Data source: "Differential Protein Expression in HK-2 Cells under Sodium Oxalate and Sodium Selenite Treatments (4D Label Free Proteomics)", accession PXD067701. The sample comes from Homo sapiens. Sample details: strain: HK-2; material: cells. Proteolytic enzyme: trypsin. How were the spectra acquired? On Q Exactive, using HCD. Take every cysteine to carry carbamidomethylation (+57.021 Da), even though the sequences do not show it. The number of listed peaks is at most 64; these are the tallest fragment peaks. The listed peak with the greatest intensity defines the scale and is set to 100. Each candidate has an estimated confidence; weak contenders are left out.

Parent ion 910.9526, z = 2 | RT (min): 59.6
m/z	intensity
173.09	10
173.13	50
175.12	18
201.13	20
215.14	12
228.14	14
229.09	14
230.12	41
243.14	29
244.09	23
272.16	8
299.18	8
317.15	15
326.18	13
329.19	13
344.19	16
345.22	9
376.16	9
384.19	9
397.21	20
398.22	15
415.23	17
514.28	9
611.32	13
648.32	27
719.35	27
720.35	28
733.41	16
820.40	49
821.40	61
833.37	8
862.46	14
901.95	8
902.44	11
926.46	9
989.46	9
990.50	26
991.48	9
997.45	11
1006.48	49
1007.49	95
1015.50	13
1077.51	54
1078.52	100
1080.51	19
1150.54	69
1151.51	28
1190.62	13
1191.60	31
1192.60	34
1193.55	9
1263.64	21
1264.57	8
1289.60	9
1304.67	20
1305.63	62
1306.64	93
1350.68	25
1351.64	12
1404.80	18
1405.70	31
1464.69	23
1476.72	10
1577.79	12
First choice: GADINSICQESGMLAVR
Confidence: 0.99
Modifications: only the fixed ones
Formula: C73H125N23O27S2
Monoisotopic mass: 1819.8557 Da
Precursor error: +19.2 ppm
Intensity explained: 17%
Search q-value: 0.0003
Protein: 26S proteasome regulatory subunit 6B (PSMC4, P43686)
Position in protein: 372-388
Protein's organism: Homo sapiens
Cleavage: one end was not made by the enzyme
Fragment ions:
| m/z | ion |
|---|---|
| 1150.54 | y10+ |
| 990.50 | y9+ |
| 1350.68 | y12+ |
| 1464.69 | y13+ |
| 244.09 | b3+ |
| 1263.64 | y11+ |
| 175.12 | y1+ |
| 733.41 | y7+ |
| 862.46 | y8+ |
| 1577.79 | y14+ |
| 902.44 | precursor-NH3++ |
| 345.22 | y3+ |
| 901.95 | precursor-H2O++ |